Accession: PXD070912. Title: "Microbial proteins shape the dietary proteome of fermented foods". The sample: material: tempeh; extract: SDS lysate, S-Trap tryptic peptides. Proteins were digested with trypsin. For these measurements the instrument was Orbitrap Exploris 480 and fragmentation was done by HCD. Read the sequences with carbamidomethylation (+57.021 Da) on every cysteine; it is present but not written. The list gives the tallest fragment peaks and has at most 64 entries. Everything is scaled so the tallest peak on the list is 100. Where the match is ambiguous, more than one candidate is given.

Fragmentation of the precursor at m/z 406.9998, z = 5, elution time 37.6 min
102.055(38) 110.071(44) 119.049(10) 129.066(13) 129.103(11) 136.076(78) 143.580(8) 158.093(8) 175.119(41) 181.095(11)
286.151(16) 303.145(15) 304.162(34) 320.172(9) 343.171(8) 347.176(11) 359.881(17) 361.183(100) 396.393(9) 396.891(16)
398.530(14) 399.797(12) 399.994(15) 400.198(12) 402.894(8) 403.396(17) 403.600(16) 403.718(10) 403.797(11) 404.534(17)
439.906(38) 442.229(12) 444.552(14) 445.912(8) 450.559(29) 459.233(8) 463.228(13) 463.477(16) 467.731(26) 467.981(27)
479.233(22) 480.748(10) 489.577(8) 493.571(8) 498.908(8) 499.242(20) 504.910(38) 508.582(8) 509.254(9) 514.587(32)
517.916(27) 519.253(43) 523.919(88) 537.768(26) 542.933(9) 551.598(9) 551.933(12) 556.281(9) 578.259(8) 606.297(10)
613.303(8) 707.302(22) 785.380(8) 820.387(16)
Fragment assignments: 175.119 -> y_1, 304.162 -> y_2, 361.183 -> y_3, 181.095 -> y_3++, 519.253 -> y_5, 480.748 -> y_9++, 537.768 -> y_10++, 606.297 -> y_11++, 404.534 -> y_11+++, 442.229 -> y_12+++, 320.172 -> b_2, 578.259 -> b_4, 707.302 -> b_5, 820.387 -> b_6, 504.910 -> b_12+++, 785.380 -> b_13++, 523.919 -> b_13+++, 158.093 -> y_1-NH3, 286.151 -> y_2-H2O, 143.580 -> y_2-H2O++, 343.171 -> y_3-H2O, 303.145 -> b_2-NH3, 403.396 -> precursor-H2O^5, 102.055 -> imm E, 110.071 -> imm H, 136.076 -> imm Y, 403.600 -> precursor-H2O^5 isotope, 403.797 -> precursor-H2O^5 2nd isotope
Plausible peptides:
  YREEELHNLRGDGTGER - very strong
Modifications: none | Formula: C83H131N29O31 | Theoretical neutral mass: 2029.9566 Da | Precursor mass error: +3.0 ppm | Intensity explained: 59% | Precursor neutral mass: 2029.963 Da | Residues the ladder does not order: Y1-R2, L9-D12